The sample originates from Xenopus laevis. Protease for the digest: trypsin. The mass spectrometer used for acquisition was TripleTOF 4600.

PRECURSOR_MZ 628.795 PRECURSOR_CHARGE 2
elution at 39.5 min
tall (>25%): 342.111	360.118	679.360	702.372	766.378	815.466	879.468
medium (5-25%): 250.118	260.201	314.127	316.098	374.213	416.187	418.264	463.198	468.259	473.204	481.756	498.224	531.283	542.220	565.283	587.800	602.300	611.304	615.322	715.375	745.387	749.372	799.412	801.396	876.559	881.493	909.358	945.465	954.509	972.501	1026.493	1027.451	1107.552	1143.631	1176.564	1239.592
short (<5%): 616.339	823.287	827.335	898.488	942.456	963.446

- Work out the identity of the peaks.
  {"y2 +LK": 260.201, "y4 +SA": 418.264, "y7 +SNM[Oxidation]": 766.378, "y8 +L": 879.468, "y9 +M[Oxidation]": 1026.493, "y8-64": 815.466, "b3-18": 360.118, "b4-18": 473.204}

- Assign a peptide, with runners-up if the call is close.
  {"ETM[Oxidation]LSNM[Oxidation]SALK": "99%"}

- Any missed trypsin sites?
  Zero.

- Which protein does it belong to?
  MGC53266 protein (prc1.2.S, Q7ZXD0), residues 234 to 244.

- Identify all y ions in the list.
  y2, y4, y7, y8 and y9.